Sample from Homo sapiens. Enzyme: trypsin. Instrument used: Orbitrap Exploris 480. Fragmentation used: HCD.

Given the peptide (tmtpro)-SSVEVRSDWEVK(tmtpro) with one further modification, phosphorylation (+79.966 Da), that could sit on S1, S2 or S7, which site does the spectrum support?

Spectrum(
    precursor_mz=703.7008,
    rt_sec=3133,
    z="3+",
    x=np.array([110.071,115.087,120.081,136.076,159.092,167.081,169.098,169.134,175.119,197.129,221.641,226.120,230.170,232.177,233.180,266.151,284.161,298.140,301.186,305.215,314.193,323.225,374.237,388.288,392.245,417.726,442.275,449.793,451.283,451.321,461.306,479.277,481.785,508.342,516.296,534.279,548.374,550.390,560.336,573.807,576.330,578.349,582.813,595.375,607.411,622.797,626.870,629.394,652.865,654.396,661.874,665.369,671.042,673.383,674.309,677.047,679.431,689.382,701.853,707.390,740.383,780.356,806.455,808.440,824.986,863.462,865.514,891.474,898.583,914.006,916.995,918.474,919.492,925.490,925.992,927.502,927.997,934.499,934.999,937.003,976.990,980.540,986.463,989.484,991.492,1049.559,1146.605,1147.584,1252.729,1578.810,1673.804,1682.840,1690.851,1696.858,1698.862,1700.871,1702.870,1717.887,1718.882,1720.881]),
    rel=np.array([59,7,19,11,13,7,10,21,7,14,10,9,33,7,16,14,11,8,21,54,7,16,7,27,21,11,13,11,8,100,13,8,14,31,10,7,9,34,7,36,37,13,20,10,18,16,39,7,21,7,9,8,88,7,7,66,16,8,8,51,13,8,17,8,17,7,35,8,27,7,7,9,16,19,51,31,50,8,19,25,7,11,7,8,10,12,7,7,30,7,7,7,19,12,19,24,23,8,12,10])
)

The location is S7: (tmtpro)-SSVEVRS(ph)DWEVK(tmtpro). b6++ at 481.785, b4 at 707.390 and b5 at 806.455 can be explained by S7 but not by S2. A modification at S7 accounts for b1 at 392.245, b4 at 707.390 and b5 at 806.455, whereas one at S1 does not.

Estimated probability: 99%
Annotation: 159.092 -> W immonium | 305.215 -> cleaved tag | 392.245 -> b1 | 451.283 -> a2 | 451.321 -> y1 | 479.277 -> b2 | 481.785 -> b6++ | 516.296 -> b7-H3PO4++ | 550.390 -> y2 | 560.336 -> b3-H2O | 573.807 -> b8-H3PO4++ | 578.349 -> b3 | 622.797 -> b8++ | 652.865 -> y8-H3PO4++ | 671.042 -> p-H3PO4+++ | 679.431 -> y3 | 689.382 -> b4-H2O | 701.853 -> y8++ | 707.390 -> b4 | 780.356 -> b10++ | 806.455 -> b5 | 865.514 -> y4 | 980.540 -> y5 | 1049.559 -> y6-H3PO4 | 1146.605 -> b8-H3PO4